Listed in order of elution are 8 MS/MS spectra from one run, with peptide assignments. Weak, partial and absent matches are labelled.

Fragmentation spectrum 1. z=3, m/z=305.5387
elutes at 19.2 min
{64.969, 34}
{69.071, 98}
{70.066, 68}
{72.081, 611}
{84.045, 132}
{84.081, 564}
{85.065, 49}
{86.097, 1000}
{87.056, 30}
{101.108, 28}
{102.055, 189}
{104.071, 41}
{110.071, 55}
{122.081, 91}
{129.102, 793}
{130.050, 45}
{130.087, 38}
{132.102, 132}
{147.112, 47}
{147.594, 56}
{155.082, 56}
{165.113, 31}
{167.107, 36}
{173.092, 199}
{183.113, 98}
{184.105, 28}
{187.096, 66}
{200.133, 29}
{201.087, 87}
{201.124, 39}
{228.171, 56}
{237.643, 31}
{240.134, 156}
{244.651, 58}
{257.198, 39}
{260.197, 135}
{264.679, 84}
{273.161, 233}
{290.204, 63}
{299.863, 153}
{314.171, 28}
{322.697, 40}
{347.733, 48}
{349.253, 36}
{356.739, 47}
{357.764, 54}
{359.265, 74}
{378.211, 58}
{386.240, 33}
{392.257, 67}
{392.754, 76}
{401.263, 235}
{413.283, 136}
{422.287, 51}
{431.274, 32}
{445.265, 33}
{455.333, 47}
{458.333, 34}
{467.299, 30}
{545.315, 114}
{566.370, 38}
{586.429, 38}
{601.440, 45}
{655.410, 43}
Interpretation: AEKKVVKI 75% / AEKKVVIK 10%
The fragments do not clearly separate these candidates.
Fragment annotation (top candidate):
- immonium V, 72.081
- immonium E-H2O, 84.045
- immonium K-NH3, 84.081
- immonium L/I, 86.097
- immonium K, 101.108
- immonium E, 102.055
- y1, 132.102
- a2, 173.092
- b2, 201.087
- y2, 260.197
- precursor-NH3 3+, 299.863
- y6-NH3 2+, 349.253
- y6 2+, 357.764
- y3, 359.265
- int(EKK), 386.240
- b7 2+, 392.257
- y7-H2O 2+, 413.283
- y7 2+, 422.287
- int(KKVV), 455.333
- y4, 458.333
- y5, 586.429
- b6, 655.410

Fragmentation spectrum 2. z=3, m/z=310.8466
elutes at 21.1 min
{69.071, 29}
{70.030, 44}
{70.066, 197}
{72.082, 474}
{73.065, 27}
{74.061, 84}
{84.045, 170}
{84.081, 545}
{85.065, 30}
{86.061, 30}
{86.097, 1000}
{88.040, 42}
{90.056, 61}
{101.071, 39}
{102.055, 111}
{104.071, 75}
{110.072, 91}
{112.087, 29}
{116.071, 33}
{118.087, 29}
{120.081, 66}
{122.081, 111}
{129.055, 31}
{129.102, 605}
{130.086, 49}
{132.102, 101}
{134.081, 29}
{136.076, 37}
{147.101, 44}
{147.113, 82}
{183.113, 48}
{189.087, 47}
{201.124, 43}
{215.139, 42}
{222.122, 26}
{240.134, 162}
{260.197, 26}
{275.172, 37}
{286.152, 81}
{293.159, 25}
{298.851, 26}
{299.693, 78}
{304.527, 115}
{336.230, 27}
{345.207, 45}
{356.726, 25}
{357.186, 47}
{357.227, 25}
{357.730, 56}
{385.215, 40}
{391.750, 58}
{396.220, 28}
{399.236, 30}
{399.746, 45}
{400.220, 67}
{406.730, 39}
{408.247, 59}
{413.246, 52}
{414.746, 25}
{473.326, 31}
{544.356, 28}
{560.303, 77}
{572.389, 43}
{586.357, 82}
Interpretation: SEKPQTKL 90%
Fragment annotation:
- immonium P, 70.066
- immonium T, 74.061
- immonium E-H2O, 84.045
- immonium K-NH3, 84.081
- immonium L/I, 86.097
- immonium Q, 101.071
- immonium E, 102.055
- y1, 132.102
- a2, 189.087
- y2, 260.197
- y6 2+, 357.730
- b7 2+, 400.220
- y7-H2O 2+, 413.246
- y5, 586.357

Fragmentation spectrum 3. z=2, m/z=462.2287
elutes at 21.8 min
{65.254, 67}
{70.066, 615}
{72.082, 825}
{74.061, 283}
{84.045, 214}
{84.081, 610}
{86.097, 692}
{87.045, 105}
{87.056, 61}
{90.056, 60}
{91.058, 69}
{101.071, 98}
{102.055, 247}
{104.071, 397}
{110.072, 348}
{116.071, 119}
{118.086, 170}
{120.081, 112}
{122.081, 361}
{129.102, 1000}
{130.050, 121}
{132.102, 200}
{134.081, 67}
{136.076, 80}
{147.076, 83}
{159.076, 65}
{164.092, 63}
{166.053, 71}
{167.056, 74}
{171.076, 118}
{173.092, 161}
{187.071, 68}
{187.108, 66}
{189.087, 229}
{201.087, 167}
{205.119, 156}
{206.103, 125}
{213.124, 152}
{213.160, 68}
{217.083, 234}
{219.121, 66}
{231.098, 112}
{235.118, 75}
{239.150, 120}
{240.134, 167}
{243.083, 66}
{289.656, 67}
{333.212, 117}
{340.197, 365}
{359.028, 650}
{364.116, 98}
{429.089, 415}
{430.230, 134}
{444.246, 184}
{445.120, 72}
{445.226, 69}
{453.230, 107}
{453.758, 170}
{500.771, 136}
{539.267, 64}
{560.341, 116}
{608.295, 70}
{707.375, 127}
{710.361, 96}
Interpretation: TDM[Oxidation]VQKSV 99%
Fragment annotation:
- immonium V, 72.082
- a1, 74.061
- immonium Q-NH3, 84.045
- immonium K-NH3, 84.081
- immonium Q, 101.071
- y1, 118.086
- y2-H2O, 187.108
- a2, 189.087
- y2, 205.119
- b2, 217.083
- y3, 333.212
- b3, 364.116
- precursor-CH4SO 2+, 430.230
- y4-NH3, 444.246
- precursor-H2O 2+, 453.230
- y5, 560.341
- y6, 707.375

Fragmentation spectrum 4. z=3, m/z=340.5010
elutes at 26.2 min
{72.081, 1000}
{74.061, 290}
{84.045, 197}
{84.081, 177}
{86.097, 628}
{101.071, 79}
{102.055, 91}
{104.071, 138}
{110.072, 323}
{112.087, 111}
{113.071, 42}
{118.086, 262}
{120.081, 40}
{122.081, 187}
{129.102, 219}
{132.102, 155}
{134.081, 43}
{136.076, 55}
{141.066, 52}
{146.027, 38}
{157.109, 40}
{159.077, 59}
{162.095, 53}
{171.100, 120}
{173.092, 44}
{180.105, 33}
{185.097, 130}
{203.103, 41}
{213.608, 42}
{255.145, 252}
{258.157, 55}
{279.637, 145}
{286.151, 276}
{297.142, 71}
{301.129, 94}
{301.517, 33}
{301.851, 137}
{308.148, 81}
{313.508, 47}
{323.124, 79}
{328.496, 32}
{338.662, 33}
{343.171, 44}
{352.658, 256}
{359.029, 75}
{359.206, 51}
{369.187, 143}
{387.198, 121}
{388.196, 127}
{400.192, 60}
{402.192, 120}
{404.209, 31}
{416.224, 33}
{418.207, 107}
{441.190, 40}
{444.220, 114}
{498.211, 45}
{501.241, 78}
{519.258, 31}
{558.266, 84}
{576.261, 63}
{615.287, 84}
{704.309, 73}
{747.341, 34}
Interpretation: RETGGTYHV 99%
Fragment annotation:
- immonium V, 72.081
- immonium T, 74.061
- immonium E-H2O, 84.045
- immonium E, 102.055
- immonium H, 110.072
- immonium R-NH3, 112.087
- y1, 118.086
- immonium Y, 136.076
- int(TG-H2O), 141.066
- int(TG), 159.077
- b3-H2O 2+, 185.097
- b4-H2O 2+, 213.608
- y2, 255.145
- a2, 258.157
- y5-H2O 2+, 279.637
- b2, 286.151
- int(YH), 301.129
- y6-H2O 2+, 308.148
- a3, 359.206
- b3-H2O, 369.187
- b3, 387.198
- a4, 416.224
- y3, 418.207
- b4, 444.220
- b5, 501.241
- y4, 519.258
- y5-H2O, 558.266
- y6-H2O, 615.287
- b7-H2O, 747.341

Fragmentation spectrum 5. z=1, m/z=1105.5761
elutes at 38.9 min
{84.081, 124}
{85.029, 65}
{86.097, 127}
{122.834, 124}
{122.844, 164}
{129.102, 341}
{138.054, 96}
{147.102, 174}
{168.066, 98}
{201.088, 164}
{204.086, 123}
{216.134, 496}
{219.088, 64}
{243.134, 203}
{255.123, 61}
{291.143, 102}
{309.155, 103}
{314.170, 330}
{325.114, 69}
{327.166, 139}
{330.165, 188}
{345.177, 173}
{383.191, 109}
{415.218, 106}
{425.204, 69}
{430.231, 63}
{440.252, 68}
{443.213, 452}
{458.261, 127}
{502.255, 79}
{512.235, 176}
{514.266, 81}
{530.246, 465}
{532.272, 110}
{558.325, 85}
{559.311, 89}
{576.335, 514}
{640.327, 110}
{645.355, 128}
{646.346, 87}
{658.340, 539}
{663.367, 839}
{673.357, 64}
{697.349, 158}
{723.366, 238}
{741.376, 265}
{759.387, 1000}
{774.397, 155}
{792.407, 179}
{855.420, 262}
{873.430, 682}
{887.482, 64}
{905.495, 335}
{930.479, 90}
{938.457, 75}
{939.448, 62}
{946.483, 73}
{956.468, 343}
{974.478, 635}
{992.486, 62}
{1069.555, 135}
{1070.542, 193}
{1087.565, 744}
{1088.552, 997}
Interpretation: AELESKTNTL 99%
Fragment annotation:
- immonium K-NH3, 84.081
- immonium L/I, 86.097
- b2, 201.088
- int(SK), 216.134
- int(EL), 243.134
- b3, 314.170
- int(ESK-H2O), 327.166
- int(LES), 330.165
- int(ESK), 345.177
- a4, 415.218
- y4-H2O, 430.231
- b4, 443.213
- int(LESK), 458.261
- b5-H2O, 512.235
- b5, 530.246
- y5-H2O, 558.325
- y5-NH3, 559.311
- y5, 576.335
- b6-H2O, 640.327
- y6-H2O, 645.355
- y6-NH3, 646.346
- b6, 658.340
- y6, 663.367
- b7-H2O, 741.376
- b7, 759.387
- y7-H2O, 774.397
- y7, 792.407
- b8-H2O, 855.420
- b8, 873.430
- y8-H2O, 887.482
- y8, 905.495
- a9, 946.483
- b9-H2O, 956.468
- b9, 974.478
- precursor-H2O, 1087.565
- precursor-NH3, 1088.552

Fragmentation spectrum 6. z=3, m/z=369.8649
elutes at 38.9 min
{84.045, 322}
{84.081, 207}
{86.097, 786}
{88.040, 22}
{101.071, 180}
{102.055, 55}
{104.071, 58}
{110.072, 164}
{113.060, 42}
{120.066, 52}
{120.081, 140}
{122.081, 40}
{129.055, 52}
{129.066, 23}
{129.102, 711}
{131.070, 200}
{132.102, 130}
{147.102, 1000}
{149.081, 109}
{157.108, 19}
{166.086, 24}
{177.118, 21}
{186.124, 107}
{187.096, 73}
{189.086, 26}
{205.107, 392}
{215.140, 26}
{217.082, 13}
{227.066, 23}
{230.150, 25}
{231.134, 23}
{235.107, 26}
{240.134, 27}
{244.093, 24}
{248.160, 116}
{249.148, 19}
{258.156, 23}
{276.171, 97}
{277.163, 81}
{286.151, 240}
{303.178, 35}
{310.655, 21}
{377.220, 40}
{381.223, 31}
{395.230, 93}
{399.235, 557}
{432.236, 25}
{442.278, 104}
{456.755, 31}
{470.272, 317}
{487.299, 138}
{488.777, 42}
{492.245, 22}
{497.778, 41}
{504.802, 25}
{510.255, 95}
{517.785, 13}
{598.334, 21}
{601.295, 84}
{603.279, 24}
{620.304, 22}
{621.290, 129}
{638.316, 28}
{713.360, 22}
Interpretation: REIAQDFKT 99%
Fragment annotation:
- immonium E-H2O, 84.045
- immonium K-NH3, 84.081
- immonium L/I, 86.097
- immonium D, 88.040
- immonium Q, 101.071
- y1-H2O, 102.055
- y1, 120.066
- immonium F, 120.081
- y2-H2O, 230.150
- y2-NH3, 231.134
- y2, 248.160
- a2, 258.156
- b2, 286.151
- y5-H2O 2+, 310.655
- y3-H2O, 377.220
- b3-H2O, 381.223
- y3, 395.230
- b3, 399.235
- a4, 442.278
- b4, 470.272
- y4-H2O, 492.245
- y4, 510.255
- b5, 598.334
- y5-H2O, 620.304
- y5-NH3, 621.290
- y5, 638.316
- b6, 713.360

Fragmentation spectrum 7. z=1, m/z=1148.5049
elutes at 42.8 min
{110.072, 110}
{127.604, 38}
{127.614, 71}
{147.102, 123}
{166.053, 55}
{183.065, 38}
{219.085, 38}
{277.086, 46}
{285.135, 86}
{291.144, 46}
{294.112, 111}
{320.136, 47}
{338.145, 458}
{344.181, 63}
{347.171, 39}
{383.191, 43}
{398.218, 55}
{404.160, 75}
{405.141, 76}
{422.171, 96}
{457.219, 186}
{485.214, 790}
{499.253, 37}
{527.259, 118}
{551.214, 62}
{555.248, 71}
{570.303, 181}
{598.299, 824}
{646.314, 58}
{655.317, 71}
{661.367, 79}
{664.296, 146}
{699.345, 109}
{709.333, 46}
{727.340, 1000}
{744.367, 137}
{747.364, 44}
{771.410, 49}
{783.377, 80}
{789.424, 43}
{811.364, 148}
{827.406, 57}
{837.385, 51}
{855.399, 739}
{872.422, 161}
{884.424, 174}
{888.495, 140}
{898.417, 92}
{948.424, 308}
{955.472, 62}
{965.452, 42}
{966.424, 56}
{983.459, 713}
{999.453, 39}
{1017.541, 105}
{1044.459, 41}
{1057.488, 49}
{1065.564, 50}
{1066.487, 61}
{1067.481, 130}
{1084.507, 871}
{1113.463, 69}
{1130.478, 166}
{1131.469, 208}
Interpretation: AEHFLEQQM[Oxidation] 99%
Fragment annotation:
- immonium H, 110.072
- y1, 166.053
- int(HF), 285.135
- y2, 294.112
- b3, 338.145
- int(HFL), 398.218
- y3-H2O, 404.160
- y3, 422.171
- a4, 457.219
- b4, 485.214
- int(LEQQ), 499.253
- int(EHFL), 527.259
- y4, 551.214
- a5, 570.303
- b5, 598.299
- y5, 664.296
- a6, 699.345
- b6-H2O, 709.333
- b6, 727.340
- y6-CH4SO, 747.364
- y6, 811.364
- a7, 827.406
- b7-H2O, 837.385
- b7, 855.399
- y7-CH4SO, 884.424
- y7, 948.424
- b8-H2O, 965.452
- b8-NH3, 966.424
- b8, 983.459
- precursor-CH4SO, 1084.507
- precursor-NH3, 1131.469

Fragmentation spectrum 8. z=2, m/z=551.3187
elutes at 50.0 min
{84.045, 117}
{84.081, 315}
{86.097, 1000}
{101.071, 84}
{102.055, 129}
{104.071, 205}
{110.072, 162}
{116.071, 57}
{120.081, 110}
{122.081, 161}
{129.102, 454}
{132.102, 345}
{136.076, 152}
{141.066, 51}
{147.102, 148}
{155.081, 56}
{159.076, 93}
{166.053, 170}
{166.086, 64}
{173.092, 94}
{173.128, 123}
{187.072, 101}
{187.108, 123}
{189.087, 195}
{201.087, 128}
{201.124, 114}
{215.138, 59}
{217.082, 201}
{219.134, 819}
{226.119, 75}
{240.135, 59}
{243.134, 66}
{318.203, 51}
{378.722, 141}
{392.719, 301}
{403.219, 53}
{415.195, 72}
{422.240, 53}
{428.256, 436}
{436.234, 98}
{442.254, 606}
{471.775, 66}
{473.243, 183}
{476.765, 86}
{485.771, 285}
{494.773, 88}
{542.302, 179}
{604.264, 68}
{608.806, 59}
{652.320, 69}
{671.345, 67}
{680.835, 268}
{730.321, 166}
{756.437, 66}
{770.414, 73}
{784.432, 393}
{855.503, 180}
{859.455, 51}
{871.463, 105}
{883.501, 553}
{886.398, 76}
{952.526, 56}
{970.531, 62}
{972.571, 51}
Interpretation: KEREGALVSL 90%
Fragment annotation:
- immonium E-H2O, 84.045
- immonium K-NH3, 84.081
- immonium L/I, 86.097
- immonium E, 102.055
- y1, 132.102
- int(EG-CO), 159.076
- int(EG), 187.072
- int(VS), 187.108
- y2-H2O, 201.124
- y2, 219.134
- b2-H2O, 240.135
- y3, 318.203
- b7 2+, 392.719
- int(ERE), 415.195
- b8 2+, 442.254
- b9-H2O 2+, 476.765
- b9 2+, 485.771
- b6, 671.345
- a7, 756.437
- b7, 784.432
- a8, 855.503
- b8, 883.501
- b9-H2O, 952.526
- b9, 970.531

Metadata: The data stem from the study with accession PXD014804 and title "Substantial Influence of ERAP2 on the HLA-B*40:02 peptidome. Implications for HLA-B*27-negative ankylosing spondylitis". Organism: Homo sapiens. Experimental condition: strain: HMy2.C1R transfected with HLA-B*40:02; material: B lymphoblastoid cells; extract: HLA class I-bound peptides (W6/32 immunoaffinity, acid elution). No protease was added before measurement. Recorded with HCD fragmentation (instrument: Q Exactive).